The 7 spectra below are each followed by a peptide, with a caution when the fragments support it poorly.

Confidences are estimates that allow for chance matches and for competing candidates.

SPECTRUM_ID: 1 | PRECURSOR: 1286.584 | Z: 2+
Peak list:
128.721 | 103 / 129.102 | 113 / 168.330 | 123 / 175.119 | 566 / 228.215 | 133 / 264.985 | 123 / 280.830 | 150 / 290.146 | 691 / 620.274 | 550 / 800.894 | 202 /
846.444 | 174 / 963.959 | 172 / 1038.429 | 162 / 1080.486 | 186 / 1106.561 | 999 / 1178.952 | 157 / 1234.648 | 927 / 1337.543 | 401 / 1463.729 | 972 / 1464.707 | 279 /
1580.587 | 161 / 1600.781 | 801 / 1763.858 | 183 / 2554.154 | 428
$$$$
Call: GVNC[+57.0215]VDYYHGGDKPYLISGADDR as its M+1 isotope - strong, 90%
Fragment annotation:
a2 129.102
y1 175.119
y2 290.146
y6 620.274
y15²⁺ 800.894
y8 846.444
y17²⁺ 963.959
y10 1106.561
y11 1234.648
b12 1337.543
y14 1463.729
y15 1600.781
y16 1763.858

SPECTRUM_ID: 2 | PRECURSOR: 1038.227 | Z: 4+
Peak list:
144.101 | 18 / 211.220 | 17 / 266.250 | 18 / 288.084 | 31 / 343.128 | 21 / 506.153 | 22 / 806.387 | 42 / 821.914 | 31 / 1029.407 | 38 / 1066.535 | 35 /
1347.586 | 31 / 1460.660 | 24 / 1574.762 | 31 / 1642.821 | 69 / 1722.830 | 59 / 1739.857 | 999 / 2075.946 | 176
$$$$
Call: GDDMSSMLDGDDDDRSAISSLILPPSGQDSPREDLVTNK as its M+1 isotope - weak, 60% or none of these - weak, 40%
Fragment annotation:
b3 288.084
b5 506.153
y15²⁺ 821.914
y30³⁺ 1066.535
y15 1642.821
y16-NH3 1722.830
y16 1739.857

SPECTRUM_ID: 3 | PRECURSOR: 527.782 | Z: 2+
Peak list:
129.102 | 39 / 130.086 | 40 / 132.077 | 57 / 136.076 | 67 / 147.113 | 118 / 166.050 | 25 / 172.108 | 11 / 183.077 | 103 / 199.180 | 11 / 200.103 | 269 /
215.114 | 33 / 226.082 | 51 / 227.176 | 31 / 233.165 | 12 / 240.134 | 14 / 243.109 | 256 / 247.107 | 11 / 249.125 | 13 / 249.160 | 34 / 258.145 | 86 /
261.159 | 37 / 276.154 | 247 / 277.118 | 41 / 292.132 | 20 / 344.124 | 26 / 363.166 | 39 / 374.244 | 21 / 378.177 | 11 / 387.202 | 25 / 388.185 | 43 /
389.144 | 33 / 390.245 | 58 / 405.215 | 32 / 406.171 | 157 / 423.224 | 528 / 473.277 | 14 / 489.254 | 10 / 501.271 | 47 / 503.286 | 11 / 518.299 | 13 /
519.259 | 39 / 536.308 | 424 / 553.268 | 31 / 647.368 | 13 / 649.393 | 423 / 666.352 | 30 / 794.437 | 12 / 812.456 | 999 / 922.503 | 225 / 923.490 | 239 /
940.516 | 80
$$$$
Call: [+43.0058]-AQYLIFEK - strong, 85% or none of these - very weak, 15%
Fragment annotation:
y1-H2O 129.102
y1-NH3 130.086
imm. Y 136.076
y1 147.113
int(LI-CO) 199.180
a2 215.114
b2-NH3 226.082
int(LI) 227.176
int(IF-CO) 233.165
b2 243.109
int(FE-CO) 249.125
y2-H2O 258.145
int(IF) 261.159
y2 276.154
int(FE) 277.118
int(QY) 292.132
int(LIF) 374.244
a3 378.177
b3-NH3 389.144
y3-H2O 405.215
b3 406.171
y3 423.224
int(LIFE) 503.286
y4-H2O 518.299
b4 519.259
y4 536.308
y5 649.393
y6 812.456
y7-H2O 922.503
y7-NH3 923.490
y7 940.516

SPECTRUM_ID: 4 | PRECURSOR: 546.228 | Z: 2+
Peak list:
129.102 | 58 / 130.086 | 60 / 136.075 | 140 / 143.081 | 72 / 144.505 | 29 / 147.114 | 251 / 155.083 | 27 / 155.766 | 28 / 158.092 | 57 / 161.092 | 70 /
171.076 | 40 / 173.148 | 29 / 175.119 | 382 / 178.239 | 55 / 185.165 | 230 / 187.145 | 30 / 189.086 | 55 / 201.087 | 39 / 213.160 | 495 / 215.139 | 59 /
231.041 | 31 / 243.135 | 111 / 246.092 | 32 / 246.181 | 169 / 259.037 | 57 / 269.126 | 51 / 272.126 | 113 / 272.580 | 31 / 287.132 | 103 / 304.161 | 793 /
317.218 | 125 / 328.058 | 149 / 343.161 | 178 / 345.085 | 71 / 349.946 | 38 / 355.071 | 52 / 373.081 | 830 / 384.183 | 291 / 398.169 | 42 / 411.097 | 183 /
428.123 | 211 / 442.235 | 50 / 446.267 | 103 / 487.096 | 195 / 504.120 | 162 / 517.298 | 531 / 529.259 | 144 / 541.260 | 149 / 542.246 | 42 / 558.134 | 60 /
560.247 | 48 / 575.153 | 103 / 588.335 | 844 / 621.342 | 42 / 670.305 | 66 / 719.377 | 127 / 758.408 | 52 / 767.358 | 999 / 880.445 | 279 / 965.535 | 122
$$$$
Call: C[+39.9949]DNMAAEAVK - moderate, 75% or none of these - very weak, 25%
Fragment annotation:
y1-H2O 129.102
y1-NH3 130.086
y1 147.114
a2 231.041
y2 246.181
b2 259.037
int(AAE) 272.126
y3 317.218
int(AAEA) 343.161
a3 345.085
b3-H2O 355.071
b3 373.081
y4 446.267
b4-NH3 487.096
b4 504.120
y5 517.298
b5-NH3 558.134
b5 575.153
y6 588.335
y7 719.377

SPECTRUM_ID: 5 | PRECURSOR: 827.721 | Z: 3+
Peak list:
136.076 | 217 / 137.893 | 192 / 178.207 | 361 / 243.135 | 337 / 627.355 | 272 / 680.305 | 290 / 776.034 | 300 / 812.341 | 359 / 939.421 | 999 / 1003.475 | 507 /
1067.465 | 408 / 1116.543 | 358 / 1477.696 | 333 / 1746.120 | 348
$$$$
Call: IEYEAVAYPYTIQQMM[+15.9949]ESAAR as its M+1 isotope - weak, 55% or none of these - weak, 45%
Fragment annotation:
imm. Y 136.076
b2 243.135
y6 680.305
y8 939.421
y9 1067.465
y10-CH4SO 1116.543

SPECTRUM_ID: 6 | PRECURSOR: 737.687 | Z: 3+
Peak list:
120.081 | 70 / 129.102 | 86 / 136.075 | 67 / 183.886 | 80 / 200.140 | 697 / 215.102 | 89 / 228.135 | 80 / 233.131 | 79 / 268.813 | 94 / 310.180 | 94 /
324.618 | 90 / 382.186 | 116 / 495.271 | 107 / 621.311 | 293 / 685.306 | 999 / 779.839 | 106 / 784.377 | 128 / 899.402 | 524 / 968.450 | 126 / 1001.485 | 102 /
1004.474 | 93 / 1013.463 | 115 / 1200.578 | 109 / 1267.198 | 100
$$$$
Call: NLPFHITSN[+0.9840]STVDVPM[+15.9949]MYK - moderate, 80% or N[+0.9840]LPFHITSNSTVDVPM[+15.9949]MYK - very weak, 5%
Fragment annotation (first sequence):
imm. F 120.081
y1-H2O 129.102
imm. Y 136.075
a2 200.140
int(VD) 215.102
b2 228.135
y2 310.180
int(PFH) 382.186
int(LPFH) 495.271
y5-CH4SO 621.311
y5 685.306
y6 784.377
y7 899.402

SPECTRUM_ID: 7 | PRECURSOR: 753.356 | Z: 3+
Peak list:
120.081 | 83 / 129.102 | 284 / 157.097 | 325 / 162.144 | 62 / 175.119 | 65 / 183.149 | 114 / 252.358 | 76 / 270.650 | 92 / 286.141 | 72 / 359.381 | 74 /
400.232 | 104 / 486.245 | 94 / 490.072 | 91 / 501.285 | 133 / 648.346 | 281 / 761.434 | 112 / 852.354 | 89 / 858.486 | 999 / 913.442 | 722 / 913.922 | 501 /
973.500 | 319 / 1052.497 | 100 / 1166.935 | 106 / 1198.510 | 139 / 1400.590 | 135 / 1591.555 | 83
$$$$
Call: GVEFPMTDLDAMAPIFTPQR with a sodium ion in place of a proton (+21.982 Da); the site is not settled - strong, 90%
Fragment annotation:
imm. F 120.081
a2 129.102
b2 157.097
y1 175.119
b3 286.141
y3 400.232
y4 501.285
y5 648.346
y6 761.434
y7 858.486
y16²⁺ 913.442
b11 1198.510
b13 1400.590

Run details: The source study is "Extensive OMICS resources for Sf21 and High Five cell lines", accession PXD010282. The study covers Spodoptera frugiperda and Trichoplusia ni. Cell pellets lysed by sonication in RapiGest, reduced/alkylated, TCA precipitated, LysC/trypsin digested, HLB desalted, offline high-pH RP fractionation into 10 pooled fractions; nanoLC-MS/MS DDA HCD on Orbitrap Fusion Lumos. Cleaved with trypsin. Where isotope peaks gave a fragment's charge, it was converted to its singly charged m/z.